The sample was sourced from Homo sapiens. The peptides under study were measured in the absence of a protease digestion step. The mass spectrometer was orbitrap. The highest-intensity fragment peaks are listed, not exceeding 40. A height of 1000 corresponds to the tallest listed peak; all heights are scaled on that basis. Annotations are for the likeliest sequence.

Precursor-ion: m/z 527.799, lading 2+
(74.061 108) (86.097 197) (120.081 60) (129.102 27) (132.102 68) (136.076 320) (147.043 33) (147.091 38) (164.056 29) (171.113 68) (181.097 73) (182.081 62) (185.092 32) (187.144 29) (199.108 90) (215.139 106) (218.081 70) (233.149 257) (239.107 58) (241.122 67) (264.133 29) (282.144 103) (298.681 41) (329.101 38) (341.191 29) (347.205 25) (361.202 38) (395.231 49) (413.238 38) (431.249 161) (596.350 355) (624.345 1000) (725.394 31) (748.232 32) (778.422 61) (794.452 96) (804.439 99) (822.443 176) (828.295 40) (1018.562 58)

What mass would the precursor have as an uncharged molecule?
1053.583 Da, i.e. (m/z − 1.00728) × 2.

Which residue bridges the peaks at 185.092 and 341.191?
They sit 156.099 apart, and that matches arginine (R) (residue mass 156.101).

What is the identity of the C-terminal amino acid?
L/I (leucine or isoleucine).

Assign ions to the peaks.
74.061,imm T
86.097,imm L/I
132.102,y1
171.113,int. PT-CO
181.097,int. PT-H2O
185.092,b2
199.108,int. PT
215.139,y2-H2O
233.149,y2
341.191,b3
361.202,b7²⁺
395.231,int. PVPT
413.238,y4-H2O
431.249,y4
596.350,a6
624.345,b6
794.452,a8
804.439,b8-H2O
822.443,b8

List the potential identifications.
SPRSPVPTTL
Posterior probability: 0.99

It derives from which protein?
Tensin-2 (TNS2, Q63HR2), residues 1000 to 1009.

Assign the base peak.
mz=624.345; ion=b6; description=the first 6 residues (SPRSPV), charge 1+

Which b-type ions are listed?
b2, b3, b6, b7 and b8.